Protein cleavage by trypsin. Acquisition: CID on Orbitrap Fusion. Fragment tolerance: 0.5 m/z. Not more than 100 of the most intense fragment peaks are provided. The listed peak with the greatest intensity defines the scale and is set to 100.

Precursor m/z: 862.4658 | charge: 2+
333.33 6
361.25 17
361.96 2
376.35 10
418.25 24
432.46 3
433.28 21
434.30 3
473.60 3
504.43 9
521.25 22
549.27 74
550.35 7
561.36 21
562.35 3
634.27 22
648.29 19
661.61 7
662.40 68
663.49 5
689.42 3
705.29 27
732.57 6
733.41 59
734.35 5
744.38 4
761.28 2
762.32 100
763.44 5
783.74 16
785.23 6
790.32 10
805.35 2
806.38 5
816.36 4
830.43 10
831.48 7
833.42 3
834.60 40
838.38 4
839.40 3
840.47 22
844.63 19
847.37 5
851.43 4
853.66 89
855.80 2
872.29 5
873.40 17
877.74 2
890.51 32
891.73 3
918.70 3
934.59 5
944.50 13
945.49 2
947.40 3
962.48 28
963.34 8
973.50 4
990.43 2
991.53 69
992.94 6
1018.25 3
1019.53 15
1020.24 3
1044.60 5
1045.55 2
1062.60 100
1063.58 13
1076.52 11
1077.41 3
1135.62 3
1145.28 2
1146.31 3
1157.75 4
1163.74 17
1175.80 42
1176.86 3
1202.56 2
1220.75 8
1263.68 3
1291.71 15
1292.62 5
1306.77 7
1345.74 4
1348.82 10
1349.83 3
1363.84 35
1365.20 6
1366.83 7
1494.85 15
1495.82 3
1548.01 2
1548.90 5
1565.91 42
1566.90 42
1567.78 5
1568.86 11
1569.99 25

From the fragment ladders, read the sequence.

The precursor sits at m/z 862.4658 with charge 2+, so the neutral mass is 1722.917 Da.

The y series is read from the C-terminus and starts from water plus a proton (19.018):
y1 376.35: +357.33 = K(+229.16)
y2 433.28: +56.93 = G
y3 504.43: +71.15 = A
y4 561.36: +56.93 = G
y5 648.29: +86.93 = S
y(n) 762.32: +114.03 = maybe N, or G + G
y(n) 890.51: +128.19 = Q
y(n) 991.53: +101.02 = T
y(n) 1062.60: +71.07 = A
y(n) 1175.80: +113.20 = L/I
y(n) 1306.77: +130.97 = M
y(n) 1363.84: +57.07 = G
From the last y ion to the intact peptide (MH+): 360.08 = M with the terminal +229.16

From a start of one proton (1.007), the b ions read from the N-terminal end:
b1 361.25: +360.24 = M with the terminal +229.16
b2 418.25: +57.00 = G
b3 549.27: +131.02 = M
b4 662.40: +113.13 = L/I
b5 733.41: +71.01 = A
b6 834.60: +101.19 = T
b7 962.48: +127.88 = Q
b8 1019.53: +57.05 = G
b9 1076.52: +56.99 = G
b10 1163.74: +87.22 = S
b11 1220.75: +57.01 = G
b12 1291.71: +70.96 = A
b13 1348.82: +57.11 = G
How far from the last b ion to MH+ minus water? 357.09 = K(+229.16)

The match is the peptide [TMT6plex]-MGMIATQGGSGAGK[TMT6plex]. Its calculated mass is 1722.916 Da. Caveat: nothing in these steps tells L from I.

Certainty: 0.99
Ion assignments:
- 333.33: a1
- 361.25: b1
- 376.35: y1
- 418.25: b2
- 433.28: y2
- 434.30: y2 iso1
- 504.43: y3
- 521.25: a3
- 549.27: b3
- 550.35: b3 iso1
- 561.36: y4
- 562.35: y4 iso1
- 648.29: y5
- 662.40: b4
- 663.49: b4 iso1
- 705.29: y6 or a5
- 733.41: b5
- 734.35: b5 iso1
- 744.38: y7-H2O
- 762.32: y7
- 763.44: y7 iso1
- 806.38: a6
- 816.36: b6-H2O
- 834.60: b6
- 853.66: prec-H2O 2+
- 873.40: y8-NH3
- 890.51: y8
- 944.50: b7-H2O
- 962.48: b7
- 963.34: b7 iso1
- 973.50: y9-H2O
- 991.53: y9
- 1019.53: b8
- 1044.60: y10-H2O
- 1062.60: y10
- 1063.58: y10 iso1
- 1076.52: b9
- 1077.41: b9 iso1
- 1135.62: a10
- 1157.75: y11-H2O
- 1163.74: b10
- 1175.80: y11
- 1176.86: y11 iso1
- 1202.56: b11-H2O
- 1220.75: b11
- 1263.68: a12
- 1291.71: b12
- 1292.62: b12 iso1
- 1306.77: y12
- 1345.74: y13-H2O
- 1348.82: b13
- 1349.83: b13 iso1
- 1363.84: y13